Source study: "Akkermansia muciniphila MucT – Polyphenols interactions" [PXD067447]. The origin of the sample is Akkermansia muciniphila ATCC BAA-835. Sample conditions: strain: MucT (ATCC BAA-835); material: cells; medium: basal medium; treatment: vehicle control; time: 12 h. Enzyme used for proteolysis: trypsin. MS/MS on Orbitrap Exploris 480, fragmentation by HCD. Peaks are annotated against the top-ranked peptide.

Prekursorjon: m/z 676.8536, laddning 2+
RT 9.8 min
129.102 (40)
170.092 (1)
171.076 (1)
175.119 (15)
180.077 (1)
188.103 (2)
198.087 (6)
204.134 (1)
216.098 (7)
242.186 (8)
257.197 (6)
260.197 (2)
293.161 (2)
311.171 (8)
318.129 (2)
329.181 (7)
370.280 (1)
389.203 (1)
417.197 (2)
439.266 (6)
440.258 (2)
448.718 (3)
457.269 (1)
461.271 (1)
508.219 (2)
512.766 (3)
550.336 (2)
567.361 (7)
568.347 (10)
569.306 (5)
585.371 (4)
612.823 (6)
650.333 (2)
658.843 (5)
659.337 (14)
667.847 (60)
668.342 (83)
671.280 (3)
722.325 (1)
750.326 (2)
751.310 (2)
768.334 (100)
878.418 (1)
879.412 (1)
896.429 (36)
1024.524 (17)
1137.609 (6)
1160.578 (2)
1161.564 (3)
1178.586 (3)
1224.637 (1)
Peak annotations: y1 = 175.119 | y4 = 508.219 | y5 = 671.280 | y6 = 768.334 | y7 = 896.429 | y7^2 = 448.718 | y8 = 1024.524 | y8^2 = 512.766 | y9 = 1137.609 | y9^2 = 569.306 | y10 = 1224.637 | y10^2 = 612.823 | b2 = 216.098 | b3 = 329.181 | b5 = 585.371 | b10 = 1178.586 | y6-18 = 750.326 | y6-17 = 751.310 | y7-18 = 878.418 | b2-18 = 198.087 | b3-18 = 311.171 | b4-18 = 439.266 | b5-18 = 567.361 | b5-17 = 568.347 | b10-18 = 1160.578 | b10-17 = 1161.564 | a2 = 188.103 | precursor-18^2 = 667.847 | precursor-17^2 = 668.342 | int LK = 242.186 | int KK = 257.197 | int LKK = 370.280
Best candidate: QSLKKPYSMDR
Reliability: 99%
Modifications: none; Backbone bonds with an ion: 8 of 10; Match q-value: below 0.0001; Species: Akkermansia muciniphila; Stretches of unproven order: S8-D10